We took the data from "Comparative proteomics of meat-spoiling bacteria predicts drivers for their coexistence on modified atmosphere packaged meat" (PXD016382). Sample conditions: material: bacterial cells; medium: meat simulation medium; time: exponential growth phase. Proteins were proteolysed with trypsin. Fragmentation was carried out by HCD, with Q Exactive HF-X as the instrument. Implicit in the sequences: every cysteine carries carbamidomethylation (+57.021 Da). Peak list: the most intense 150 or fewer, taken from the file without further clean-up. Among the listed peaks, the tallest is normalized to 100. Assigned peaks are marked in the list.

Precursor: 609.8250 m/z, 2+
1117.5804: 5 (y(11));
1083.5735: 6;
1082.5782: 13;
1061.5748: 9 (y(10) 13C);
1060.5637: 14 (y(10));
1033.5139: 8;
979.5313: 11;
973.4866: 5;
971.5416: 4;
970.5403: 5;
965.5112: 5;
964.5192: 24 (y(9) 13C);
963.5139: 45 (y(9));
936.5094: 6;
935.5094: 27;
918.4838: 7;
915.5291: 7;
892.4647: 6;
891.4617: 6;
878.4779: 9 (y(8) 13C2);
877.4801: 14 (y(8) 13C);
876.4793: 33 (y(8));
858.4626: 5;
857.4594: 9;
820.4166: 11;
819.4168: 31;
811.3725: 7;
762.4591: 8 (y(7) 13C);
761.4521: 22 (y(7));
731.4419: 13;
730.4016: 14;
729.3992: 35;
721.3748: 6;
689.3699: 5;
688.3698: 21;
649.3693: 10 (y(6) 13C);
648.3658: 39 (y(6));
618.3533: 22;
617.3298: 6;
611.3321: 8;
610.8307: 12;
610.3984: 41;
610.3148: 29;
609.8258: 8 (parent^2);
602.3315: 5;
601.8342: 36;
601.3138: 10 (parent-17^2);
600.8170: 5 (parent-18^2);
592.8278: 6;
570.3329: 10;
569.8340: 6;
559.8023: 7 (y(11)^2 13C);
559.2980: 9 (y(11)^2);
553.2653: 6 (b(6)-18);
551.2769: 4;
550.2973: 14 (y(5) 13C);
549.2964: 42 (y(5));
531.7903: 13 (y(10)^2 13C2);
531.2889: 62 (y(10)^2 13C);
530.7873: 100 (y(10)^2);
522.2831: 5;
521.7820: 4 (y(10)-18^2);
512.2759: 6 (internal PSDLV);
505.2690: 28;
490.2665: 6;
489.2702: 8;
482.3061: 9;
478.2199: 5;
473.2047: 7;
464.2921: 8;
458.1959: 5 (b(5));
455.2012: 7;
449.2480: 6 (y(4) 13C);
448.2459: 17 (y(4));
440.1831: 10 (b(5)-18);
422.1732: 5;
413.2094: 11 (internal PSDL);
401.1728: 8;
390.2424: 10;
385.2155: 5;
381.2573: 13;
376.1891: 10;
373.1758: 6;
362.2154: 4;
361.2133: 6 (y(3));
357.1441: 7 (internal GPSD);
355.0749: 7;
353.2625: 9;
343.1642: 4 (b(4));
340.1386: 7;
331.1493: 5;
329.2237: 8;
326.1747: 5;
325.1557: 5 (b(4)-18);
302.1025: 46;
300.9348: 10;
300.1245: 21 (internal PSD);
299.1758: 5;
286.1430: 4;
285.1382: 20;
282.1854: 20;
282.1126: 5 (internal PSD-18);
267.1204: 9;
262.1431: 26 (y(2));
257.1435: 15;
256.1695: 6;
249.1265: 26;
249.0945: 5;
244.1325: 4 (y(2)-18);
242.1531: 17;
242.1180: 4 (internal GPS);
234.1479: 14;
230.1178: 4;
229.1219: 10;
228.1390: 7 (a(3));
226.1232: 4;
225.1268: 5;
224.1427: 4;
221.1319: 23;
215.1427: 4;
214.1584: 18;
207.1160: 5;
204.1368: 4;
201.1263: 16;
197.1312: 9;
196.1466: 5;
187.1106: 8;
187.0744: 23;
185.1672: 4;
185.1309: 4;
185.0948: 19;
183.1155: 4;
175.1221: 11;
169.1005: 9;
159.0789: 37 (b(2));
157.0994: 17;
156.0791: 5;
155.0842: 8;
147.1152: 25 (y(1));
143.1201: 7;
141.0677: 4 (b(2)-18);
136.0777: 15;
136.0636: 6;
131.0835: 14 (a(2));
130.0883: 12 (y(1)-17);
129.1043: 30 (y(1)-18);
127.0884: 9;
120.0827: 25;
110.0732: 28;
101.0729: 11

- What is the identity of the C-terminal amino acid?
  Lysine, written K.

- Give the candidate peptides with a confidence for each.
  TGPSDLVTSVDK (near certain)

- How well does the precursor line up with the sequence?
  Error +17.6 ppm vs. calculated m/z 609.8142.

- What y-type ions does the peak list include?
  y1, y2, y3, y4, y5, y6, y7, y8, y9, y10 and y11.